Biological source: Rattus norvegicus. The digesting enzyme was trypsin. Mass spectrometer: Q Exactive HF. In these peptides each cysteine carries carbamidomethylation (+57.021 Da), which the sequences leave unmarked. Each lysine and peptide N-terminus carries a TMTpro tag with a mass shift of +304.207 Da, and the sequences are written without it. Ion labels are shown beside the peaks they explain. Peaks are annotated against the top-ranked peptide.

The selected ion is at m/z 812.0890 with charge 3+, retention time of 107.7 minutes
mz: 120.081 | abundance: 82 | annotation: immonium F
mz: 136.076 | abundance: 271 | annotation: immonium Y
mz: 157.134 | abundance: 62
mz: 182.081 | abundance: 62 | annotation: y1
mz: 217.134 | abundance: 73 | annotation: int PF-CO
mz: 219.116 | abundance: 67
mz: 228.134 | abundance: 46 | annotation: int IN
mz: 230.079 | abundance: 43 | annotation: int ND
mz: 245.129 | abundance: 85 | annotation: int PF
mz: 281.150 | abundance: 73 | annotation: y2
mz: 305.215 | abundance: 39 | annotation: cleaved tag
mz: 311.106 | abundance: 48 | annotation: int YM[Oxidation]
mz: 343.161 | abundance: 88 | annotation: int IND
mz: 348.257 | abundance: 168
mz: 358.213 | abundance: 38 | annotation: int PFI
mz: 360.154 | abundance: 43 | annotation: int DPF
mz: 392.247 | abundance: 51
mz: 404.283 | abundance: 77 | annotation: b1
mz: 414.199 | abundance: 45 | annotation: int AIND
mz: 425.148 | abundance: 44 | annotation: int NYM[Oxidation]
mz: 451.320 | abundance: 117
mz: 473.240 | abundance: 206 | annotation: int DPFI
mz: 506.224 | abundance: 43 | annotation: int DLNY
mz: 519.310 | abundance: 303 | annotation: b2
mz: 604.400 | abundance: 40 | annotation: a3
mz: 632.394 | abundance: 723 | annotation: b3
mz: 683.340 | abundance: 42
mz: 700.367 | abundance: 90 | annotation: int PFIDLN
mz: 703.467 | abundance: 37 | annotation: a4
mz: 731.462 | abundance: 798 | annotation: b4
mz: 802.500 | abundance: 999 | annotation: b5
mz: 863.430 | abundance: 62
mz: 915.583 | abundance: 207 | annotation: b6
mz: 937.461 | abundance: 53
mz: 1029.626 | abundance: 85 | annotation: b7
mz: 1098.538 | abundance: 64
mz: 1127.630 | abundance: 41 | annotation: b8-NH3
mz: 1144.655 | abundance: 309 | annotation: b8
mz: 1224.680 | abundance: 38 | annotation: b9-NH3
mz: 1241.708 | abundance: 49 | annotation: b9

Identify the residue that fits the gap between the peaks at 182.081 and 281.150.
Measured gap 99.069 versus residue mass 99.068: a match to valine (V).

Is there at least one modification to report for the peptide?
Modified: yes (oxidation on M16).

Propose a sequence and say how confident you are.
VDIVAINDPFIDLNYM[Oxidation]VY (98%)